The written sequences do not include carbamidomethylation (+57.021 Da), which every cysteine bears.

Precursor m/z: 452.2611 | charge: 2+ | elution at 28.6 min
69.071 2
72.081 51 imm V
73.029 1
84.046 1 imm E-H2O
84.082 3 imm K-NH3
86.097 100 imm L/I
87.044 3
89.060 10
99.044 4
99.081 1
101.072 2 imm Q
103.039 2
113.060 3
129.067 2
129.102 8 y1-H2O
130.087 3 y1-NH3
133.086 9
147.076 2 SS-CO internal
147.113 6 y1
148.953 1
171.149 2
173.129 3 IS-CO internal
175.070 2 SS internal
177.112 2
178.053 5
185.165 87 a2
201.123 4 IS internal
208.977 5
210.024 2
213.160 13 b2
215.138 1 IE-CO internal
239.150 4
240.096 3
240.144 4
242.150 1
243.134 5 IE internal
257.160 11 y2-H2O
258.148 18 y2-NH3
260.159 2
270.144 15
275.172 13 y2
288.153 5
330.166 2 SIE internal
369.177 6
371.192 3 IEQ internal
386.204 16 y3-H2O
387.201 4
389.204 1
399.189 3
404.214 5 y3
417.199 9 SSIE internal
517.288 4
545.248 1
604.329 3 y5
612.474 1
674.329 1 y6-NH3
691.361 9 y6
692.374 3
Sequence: VISSIEQK [0.80] / VLSSIEQK [0.15]
The sequence fits with Ile and with Leu.

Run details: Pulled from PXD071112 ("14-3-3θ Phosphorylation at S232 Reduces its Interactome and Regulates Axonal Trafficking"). This one is from Mus musculus. Experimental condition: material: cerebral cortex; genotype: 14-3-3θ S232D knock-in; sex: female; time: 3 months of age; extract: anti-14-3-3θ immunoprecipitation. The proteins had been digested by trypsin. These are HCD spectra acquired on LTQ Orbitrap Velos.